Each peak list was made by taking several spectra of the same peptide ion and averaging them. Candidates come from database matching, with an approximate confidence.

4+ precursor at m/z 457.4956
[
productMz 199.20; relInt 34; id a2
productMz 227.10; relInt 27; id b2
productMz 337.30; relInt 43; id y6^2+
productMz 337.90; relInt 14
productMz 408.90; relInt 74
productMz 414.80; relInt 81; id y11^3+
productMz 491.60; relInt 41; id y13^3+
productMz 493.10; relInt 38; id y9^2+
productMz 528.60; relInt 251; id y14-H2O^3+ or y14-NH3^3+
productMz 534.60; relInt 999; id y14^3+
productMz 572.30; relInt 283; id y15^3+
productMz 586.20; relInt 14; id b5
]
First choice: IIEDDEKPVDLTAGRR, fairly confident
Mods: none | Formula: C77H131N23O28 | Matched intensity: 95% | Source protein: Protein piccolo (Pclo, Q9JKS6) | Position in protein: 2867-2882 | Taxon: Rattus norvegicus | Order not shown by the fragments: E6-K7, P8-D10, L11-R16

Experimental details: The sample was taken from Rattus norvegicus. Which fragmentation method? CID. Fragments were measured at unit resolution, so match them within 0.5 m/z.